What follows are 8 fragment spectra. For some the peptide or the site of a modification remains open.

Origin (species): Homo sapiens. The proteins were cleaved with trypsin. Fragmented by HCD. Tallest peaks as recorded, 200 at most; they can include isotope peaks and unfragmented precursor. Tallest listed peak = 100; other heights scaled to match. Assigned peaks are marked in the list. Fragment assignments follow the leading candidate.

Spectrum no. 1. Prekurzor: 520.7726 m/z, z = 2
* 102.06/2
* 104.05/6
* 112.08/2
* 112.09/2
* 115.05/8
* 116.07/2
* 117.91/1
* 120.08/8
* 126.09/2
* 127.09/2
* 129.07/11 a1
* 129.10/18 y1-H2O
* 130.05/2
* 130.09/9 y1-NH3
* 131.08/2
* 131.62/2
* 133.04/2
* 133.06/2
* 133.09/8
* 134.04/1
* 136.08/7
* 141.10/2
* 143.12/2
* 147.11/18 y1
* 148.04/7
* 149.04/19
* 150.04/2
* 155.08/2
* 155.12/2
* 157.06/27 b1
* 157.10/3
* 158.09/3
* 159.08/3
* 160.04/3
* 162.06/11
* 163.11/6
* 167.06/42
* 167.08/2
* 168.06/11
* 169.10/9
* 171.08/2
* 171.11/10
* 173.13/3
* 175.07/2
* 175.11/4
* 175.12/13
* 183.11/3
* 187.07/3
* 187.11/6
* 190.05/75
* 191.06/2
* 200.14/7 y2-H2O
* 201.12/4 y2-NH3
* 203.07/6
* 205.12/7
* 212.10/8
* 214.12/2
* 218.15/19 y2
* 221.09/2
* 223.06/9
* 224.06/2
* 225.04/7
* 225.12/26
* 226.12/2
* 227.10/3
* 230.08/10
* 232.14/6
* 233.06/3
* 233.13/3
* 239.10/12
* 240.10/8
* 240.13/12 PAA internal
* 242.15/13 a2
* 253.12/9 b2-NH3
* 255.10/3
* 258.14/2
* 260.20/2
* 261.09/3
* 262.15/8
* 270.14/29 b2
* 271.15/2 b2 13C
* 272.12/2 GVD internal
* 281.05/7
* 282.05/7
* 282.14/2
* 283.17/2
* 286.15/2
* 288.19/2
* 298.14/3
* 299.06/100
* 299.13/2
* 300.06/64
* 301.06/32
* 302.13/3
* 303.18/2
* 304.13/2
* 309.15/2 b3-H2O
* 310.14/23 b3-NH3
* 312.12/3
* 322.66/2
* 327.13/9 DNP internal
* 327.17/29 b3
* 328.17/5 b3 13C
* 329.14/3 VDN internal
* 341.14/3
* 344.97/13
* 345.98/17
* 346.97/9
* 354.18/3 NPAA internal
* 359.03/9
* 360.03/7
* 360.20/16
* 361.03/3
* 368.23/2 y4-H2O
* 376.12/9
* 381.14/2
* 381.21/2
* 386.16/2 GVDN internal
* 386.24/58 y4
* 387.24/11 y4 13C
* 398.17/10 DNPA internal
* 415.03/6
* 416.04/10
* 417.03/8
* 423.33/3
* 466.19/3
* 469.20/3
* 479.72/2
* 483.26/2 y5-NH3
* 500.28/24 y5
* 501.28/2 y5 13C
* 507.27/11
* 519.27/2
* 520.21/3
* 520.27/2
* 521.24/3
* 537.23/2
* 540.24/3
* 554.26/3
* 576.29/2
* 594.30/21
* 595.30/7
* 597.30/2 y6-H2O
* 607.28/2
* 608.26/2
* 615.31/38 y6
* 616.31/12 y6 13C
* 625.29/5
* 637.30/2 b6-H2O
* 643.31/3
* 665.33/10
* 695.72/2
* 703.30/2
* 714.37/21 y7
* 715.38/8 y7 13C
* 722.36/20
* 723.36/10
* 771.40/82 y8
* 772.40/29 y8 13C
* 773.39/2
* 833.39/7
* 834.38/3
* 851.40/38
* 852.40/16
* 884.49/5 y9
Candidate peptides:
* (ac)-NIGVDNPAAK (99%)
Theoretical neutral mass: 1039.5298 Da

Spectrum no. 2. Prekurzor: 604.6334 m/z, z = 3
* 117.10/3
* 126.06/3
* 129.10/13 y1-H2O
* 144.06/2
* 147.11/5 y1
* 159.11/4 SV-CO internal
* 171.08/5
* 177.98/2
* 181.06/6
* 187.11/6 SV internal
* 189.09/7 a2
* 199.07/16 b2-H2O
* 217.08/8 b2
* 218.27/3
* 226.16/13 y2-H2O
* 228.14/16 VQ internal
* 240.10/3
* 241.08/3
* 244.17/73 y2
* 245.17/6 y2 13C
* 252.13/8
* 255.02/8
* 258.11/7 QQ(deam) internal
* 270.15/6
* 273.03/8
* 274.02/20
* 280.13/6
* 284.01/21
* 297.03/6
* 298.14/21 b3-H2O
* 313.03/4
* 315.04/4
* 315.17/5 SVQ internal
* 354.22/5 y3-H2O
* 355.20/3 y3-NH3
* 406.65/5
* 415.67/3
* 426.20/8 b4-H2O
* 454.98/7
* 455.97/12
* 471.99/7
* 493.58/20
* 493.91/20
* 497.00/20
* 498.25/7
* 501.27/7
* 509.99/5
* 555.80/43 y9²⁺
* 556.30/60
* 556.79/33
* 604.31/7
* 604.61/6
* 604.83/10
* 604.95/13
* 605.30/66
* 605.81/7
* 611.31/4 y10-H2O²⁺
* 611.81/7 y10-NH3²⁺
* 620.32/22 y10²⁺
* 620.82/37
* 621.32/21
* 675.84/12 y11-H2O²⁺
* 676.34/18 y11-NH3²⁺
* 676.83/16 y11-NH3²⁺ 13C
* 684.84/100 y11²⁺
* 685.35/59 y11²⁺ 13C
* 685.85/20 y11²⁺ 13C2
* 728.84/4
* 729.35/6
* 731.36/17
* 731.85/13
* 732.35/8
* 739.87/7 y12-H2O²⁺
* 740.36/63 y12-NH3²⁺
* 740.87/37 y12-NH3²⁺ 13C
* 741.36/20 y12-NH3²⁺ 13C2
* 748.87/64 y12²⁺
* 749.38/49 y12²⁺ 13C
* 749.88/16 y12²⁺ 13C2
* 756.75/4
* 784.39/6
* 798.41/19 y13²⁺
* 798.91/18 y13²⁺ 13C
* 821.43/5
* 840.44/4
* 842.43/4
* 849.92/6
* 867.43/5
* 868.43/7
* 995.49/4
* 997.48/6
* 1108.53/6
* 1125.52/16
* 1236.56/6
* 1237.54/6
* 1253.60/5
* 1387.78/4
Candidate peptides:
* ESVQQ(deam)EPEREQVQPK (85%)
* ESVQQEPEREQ(deam)VQPK (15%)
The site of the modification is ambiguous.
Theoretical neutral mass: 1810.8697 Da

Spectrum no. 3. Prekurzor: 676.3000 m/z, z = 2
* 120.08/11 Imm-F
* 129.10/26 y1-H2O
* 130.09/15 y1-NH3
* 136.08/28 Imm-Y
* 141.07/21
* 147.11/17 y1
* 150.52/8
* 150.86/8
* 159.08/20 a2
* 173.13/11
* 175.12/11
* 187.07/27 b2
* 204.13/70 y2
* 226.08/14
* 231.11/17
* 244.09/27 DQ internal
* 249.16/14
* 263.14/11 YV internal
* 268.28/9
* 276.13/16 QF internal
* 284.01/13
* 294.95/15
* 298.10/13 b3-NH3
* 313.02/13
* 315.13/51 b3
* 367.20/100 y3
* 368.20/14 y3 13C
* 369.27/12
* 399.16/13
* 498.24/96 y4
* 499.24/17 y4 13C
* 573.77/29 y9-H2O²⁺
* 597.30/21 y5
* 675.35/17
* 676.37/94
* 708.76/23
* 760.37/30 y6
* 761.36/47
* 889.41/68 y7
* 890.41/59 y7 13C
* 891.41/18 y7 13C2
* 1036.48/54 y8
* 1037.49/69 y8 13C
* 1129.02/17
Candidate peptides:
* ADQFEYVMYGK as its M+1 isotope (90%)
Theoretical neutral mass: 1349.5962 Da

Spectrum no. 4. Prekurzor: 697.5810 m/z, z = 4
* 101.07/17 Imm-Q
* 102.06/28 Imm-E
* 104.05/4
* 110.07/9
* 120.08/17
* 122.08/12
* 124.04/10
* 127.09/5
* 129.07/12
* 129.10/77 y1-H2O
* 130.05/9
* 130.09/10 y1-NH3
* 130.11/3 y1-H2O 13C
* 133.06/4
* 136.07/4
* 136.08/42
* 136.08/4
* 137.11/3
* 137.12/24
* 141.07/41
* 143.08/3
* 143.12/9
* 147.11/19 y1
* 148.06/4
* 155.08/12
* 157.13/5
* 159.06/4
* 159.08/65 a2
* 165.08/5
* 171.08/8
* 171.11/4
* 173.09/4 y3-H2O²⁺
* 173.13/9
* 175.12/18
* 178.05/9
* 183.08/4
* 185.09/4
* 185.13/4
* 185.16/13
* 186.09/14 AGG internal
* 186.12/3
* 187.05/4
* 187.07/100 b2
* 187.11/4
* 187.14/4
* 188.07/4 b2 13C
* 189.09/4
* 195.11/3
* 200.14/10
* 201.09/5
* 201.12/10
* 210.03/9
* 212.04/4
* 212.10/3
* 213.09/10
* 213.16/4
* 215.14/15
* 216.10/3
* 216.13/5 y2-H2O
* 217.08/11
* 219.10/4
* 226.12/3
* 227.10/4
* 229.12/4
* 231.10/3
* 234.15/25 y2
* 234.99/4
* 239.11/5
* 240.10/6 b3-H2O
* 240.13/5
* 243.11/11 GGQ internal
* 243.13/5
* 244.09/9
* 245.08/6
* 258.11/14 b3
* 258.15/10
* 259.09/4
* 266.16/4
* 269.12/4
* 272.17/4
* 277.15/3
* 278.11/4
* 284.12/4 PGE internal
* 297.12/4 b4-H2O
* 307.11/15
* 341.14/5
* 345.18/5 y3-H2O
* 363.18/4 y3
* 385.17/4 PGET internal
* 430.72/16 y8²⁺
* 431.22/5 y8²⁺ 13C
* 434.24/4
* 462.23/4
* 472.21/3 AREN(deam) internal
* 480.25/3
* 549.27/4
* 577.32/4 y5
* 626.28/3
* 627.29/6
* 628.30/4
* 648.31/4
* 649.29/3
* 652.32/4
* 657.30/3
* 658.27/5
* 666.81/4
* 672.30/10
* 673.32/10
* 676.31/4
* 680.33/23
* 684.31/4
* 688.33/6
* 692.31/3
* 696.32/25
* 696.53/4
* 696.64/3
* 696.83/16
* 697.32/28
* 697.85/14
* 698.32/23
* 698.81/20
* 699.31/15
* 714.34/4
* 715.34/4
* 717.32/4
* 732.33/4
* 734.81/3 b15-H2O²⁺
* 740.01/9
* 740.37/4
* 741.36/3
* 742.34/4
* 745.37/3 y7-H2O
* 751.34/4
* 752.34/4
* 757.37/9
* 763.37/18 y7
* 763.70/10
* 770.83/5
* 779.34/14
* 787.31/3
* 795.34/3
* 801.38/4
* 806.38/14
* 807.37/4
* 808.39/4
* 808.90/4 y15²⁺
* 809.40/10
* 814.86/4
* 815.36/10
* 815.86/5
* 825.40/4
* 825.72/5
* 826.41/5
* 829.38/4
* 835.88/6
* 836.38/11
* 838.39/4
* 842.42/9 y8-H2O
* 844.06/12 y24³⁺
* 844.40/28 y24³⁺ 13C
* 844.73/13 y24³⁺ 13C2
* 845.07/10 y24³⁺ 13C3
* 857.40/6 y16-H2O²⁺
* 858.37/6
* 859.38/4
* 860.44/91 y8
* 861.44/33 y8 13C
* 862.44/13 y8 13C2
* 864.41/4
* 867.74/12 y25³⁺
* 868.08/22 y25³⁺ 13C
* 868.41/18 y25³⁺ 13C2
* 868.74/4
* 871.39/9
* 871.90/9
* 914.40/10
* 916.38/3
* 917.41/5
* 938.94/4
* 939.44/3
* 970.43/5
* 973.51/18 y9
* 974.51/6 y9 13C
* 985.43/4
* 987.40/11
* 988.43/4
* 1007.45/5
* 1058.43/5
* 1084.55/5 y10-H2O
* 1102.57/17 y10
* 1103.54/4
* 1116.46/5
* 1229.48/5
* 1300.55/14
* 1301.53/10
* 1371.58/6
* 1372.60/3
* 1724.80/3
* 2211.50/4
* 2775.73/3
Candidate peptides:
* GEAGGQAEAREN(deam)GEEAKELPGETLESK (70%)
* GEAGGQ(deam)AEARENGEEAKELPGETLESK (10%)
* GEAGGQAEARENGEEAKELPGETLESK as its M+1 isotope (5%)

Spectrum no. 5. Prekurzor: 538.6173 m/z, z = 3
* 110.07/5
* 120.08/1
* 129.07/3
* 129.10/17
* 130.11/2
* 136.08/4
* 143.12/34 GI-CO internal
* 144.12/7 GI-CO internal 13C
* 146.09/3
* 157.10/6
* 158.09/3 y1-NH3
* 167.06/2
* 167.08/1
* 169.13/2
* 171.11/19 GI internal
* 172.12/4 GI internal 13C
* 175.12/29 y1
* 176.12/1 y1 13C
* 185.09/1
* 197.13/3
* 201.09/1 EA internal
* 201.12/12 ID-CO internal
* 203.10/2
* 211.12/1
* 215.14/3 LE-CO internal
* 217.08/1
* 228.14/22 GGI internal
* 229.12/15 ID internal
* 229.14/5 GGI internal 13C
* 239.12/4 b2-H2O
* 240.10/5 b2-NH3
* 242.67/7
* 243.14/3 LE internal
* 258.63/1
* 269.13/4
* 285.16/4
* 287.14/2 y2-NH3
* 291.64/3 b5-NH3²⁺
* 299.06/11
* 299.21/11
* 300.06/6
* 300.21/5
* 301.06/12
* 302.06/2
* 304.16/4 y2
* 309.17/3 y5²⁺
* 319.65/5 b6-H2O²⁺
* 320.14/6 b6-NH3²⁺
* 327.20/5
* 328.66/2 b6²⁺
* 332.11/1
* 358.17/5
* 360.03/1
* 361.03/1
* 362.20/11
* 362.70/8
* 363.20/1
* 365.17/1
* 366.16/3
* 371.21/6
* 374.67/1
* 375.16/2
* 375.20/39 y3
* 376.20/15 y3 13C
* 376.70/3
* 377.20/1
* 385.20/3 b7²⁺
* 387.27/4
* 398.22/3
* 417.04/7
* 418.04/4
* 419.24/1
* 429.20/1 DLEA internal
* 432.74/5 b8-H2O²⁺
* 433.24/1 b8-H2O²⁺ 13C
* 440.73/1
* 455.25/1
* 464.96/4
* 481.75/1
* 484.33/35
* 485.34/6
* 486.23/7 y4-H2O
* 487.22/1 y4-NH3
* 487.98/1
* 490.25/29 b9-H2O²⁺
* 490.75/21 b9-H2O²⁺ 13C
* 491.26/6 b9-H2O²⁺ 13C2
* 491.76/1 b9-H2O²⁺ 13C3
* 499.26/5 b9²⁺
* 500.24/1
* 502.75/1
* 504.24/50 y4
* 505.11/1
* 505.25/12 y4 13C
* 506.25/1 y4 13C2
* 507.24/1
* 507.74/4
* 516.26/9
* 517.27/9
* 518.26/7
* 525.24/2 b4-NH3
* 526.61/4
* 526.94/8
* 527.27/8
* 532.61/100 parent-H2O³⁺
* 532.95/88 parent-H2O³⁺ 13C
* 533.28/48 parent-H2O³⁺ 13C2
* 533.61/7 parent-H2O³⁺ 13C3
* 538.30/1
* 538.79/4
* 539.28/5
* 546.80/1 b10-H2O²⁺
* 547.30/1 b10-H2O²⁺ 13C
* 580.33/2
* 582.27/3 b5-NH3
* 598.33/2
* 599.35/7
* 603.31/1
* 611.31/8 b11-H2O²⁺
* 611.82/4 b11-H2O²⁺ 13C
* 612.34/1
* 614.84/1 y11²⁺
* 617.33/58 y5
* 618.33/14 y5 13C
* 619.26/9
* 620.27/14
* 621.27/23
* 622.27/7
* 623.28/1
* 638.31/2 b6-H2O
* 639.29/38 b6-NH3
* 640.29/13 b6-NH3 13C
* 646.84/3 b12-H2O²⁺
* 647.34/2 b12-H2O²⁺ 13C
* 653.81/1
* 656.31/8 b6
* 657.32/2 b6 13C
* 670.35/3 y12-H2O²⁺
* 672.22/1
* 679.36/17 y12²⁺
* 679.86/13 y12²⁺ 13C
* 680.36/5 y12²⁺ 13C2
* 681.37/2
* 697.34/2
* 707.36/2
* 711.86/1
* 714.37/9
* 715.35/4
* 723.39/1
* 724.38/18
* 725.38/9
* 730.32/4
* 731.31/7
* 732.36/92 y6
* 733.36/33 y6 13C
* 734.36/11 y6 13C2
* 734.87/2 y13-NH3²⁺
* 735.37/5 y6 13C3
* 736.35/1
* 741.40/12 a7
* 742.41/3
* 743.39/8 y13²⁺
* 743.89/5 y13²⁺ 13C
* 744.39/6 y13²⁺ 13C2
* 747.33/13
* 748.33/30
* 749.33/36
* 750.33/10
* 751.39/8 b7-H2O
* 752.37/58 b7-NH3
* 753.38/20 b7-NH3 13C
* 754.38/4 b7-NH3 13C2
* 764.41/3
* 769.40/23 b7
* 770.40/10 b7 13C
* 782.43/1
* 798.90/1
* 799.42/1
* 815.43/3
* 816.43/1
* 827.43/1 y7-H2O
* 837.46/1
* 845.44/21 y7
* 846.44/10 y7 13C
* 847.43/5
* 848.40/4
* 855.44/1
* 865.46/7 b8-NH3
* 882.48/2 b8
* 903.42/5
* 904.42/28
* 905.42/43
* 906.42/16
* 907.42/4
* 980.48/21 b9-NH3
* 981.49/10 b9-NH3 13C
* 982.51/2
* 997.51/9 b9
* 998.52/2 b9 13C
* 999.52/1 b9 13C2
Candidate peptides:
* QQERGGIIDLEAER (99%)
Theoretical neutral mass: 1612.8169 Da

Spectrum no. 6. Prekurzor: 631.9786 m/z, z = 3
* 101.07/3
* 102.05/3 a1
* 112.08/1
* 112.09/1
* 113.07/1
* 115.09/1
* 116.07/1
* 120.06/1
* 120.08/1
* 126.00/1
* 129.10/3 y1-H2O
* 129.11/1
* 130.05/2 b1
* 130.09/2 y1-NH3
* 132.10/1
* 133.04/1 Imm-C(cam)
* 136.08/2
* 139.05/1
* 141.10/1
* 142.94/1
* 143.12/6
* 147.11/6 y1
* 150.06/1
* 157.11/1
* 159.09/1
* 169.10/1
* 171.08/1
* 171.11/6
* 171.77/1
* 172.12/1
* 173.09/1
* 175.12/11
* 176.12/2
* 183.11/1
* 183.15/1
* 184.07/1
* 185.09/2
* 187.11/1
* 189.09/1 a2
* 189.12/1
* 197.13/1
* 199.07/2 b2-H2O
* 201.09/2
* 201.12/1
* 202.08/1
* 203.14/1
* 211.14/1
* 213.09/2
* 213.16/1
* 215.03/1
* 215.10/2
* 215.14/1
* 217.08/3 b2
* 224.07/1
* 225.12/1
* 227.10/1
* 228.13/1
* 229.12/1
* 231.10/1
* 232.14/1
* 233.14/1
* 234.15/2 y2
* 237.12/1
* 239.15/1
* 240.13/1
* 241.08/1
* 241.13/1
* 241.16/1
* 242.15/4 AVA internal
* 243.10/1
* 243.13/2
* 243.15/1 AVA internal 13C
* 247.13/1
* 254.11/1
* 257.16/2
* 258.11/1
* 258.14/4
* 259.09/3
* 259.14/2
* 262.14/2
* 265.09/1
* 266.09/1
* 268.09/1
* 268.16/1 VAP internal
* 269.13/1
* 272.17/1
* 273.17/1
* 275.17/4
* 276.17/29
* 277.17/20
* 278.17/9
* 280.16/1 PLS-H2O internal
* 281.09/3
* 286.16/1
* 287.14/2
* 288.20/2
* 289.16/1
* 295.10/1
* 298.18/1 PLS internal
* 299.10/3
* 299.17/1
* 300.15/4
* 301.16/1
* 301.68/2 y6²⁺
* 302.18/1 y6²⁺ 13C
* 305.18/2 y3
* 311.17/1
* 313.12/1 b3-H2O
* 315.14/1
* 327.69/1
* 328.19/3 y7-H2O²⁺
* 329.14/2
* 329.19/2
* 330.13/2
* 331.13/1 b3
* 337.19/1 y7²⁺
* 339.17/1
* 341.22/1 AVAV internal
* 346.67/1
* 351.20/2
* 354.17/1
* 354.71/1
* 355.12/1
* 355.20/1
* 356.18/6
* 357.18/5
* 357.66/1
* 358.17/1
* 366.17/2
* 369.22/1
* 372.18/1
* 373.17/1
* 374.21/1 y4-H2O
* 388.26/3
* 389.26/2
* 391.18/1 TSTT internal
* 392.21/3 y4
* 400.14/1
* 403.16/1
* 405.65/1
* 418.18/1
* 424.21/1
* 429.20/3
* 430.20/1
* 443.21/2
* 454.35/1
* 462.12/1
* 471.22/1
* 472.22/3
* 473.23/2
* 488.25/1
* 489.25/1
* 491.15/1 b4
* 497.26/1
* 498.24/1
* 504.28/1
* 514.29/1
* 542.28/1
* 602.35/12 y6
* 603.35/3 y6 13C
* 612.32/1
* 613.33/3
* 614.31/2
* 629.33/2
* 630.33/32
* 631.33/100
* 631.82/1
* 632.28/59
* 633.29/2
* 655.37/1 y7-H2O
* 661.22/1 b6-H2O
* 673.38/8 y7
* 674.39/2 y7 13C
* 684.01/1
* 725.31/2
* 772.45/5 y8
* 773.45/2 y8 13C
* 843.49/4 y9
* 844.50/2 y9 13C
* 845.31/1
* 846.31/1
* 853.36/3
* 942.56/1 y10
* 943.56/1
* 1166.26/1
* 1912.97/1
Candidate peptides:
* (ac)-SSNC(cam)TSTTAVAVAPLSASK (99%)
Theoretical neutral mass: 1892.9150 Da

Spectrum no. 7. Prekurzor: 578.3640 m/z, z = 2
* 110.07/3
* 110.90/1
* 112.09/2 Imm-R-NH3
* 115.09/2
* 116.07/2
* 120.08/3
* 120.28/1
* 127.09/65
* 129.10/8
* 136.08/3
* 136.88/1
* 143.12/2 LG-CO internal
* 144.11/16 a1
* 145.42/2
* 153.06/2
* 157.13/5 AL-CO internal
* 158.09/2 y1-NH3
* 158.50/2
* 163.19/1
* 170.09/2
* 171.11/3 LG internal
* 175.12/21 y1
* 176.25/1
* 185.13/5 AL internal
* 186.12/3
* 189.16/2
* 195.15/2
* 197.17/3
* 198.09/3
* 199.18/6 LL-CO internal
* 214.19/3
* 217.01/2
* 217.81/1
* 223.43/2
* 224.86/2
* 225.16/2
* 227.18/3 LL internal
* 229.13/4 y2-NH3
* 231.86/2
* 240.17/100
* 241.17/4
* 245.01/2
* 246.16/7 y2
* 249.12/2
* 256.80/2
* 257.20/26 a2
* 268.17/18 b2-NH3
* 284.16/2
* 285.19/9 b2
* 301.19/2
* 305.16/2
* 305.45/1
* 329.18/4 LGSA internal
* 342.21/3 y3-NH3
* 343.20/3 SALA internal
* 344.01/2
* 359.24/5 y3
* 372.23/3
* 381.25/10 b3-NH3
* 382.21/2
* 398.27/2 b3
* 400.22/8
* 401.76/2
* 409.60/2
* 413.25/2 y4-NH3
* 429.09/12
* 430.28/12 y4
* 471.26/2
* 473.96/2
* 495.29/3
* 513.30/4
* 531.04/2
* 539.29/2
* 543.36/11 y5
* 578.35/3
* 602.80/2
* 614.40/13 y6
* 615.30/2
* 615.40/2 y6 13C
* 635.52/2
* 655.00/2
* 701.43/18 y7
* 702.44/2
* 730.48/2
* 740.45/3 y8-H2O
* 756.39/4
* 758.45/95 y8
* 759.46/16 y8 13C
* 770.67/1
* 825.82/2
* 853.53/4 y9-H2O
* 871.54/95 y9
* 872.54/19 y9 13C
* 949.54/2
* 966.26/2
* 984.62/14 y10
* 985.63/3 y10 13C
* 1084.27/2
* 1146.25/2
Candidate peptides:
* (carb)-KLLGSALALAR (99%)
Theoretical neutral mass: 1154.7135 Da

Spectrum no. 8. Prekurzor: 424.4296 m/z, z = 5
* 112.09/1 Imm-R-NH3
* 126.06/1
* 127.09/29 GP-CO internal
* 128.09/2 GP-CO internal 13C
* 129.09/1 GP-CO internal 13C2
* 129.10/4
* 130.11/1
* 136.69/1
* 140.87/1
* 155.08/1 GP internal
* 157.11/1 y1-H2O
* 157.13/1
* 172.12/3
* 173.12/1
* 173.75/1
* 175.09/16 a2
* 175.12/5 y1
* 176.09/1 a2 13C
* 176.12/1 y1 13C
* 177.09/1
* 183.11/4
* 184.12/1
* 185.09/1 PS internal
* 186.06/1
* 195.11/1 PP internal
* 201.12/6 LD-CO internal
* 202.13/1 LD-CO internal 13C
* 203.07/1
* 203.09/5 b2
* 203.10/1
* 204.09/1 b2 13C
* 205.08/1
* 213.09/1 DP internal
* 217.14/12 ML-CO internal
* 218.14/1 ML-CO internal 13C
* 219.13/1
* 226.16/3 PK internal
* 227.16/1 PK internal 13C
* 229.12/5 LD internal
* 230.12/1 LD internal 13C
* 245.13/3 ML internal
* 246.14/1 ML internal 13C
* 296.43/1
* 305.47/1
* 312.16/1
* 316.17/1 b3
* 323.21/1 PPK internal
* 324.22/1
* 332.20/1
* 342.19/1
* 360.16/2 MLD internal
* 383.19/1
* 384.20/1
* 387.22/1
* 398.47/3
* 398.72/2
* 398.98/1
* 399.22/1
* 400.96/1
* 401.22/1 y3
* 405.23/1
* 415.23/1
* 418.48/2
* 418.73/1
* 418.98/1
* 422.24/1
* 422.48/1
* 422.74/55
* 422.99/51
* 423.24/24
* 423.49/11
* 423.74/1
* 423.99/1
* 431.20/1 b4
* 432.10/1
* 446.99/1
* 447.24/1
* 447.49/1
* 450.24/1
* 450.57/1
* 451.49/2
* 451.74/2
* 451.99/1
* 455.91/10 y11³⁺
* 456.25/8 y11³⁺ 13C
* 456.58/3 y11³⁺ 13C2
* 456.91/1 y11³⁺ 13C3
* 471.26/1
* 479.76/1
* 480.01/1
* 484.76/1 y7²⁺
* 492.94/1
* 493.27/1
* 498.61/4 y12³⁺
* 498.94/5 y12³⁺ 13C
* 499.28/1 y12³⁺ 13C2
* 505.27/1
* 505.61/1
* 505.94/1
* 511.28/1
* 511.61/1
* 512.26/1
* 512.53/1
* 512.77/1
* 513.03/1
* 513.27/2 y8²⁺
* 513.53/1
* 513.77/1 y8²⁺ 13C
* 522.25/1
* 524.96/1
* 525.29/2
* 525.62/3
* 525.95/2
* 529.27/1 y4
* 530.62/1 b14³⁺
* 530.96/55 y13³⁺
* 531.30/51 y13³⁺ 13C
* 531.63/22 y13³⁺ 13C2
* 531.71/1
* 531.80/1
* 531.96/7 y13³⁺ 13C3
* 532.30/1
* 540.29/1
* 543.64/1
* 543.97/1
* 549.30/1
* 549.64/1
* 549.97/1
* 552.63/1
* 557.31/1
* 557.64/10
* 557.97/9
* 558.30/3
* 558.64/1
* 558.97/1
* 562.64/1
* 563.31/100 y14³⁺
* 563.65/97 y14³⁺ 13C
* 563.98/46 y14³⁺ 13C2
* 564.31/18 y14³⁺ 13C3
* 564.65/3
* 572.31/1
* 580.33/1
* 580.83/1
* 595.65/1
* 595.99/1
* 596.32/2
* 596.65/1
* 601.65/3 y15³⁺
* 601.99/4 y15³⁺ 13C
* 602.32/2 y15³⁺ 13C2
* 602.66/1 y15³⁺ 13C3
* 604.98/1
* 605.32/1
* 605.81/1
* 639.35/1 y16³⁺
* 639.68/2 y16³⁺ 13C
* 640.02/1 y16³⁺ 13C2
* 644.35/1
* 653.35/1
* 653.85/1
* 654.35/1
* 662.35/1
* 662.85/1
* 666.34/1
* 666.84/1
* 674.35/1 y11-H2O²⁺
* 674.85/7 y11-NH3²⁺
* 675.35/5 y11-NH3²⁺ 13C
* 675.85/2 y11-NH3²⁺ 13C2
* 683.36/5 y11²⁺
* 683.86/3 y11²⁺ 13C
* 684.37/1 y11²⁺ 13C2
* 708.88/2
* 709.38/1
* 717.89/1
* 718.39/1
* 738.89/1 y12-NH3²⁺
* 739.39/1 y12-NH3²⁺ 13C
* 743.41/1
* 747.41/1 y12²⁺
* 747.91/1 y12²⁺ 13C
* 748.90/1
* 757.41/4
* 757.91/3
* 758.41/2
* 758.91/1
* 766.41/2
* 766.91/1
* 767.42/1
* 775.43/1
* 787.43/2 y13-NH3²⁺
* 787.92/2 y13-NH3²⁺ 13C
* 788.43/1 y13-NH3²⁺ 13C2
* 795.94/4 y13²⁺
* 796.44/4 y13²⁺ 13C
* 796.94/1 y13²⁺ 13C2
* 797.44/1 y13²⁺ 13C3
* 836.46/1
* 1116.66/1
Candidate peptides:
* AMLDPPKPSRGPWRQPER (99%)
Theoretical neutral mass: 2117.0953 Da